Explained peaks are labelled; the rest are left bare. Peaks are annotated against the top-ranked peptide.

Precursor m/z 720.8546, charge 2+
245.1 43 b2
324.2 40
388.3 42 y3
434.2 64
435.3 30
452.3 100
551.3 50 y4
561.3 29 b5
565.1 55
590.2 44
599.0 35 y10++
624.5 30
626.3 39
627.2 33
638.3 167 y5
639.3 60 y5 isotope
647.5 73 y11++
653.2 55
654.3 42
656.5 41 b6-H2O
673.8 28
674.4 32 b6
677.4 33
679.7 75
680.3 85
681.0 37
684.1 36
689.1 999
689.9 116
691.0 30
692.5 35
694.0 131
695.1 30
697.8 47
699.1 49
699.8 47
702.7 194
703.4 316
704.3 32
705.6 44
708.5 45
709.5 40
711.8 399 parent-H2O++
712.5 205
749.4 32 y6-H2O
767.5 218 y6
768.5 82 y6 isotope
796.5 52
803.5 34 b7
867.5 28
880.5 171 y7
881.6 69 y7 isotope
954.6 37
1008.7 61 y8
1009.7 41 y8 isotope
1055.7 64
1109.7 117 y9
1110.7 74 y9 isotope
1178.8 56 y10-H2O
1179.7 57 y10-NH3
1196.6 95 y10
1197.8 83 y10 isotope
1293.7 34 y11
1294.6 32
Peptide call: M[Oxidation]PSTQIESYLQK
ID confidence: 0.99
PTMs: oxidation on M1
Chemical formula: C62H101N15O22S
Bonds covered: 9 of 11

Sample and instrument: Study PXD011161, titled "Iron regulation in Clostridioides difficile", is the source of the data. Origin (species): Clostridioides difficile 050-P50-2011. Conditions of this sample: material: cells (cytoplasmic proteome); genotype: wild type; treatment: high iron; dose: 15 µM iron; time: exponential growth phase; medium: Clostridium difficile minimal medium (CDMM). The peptides result from digestion with trypsin. Precursors were fragmented using CID; instrument: LTQ Orbitrap Elite. Fragment tolerance: 0.5 m/z.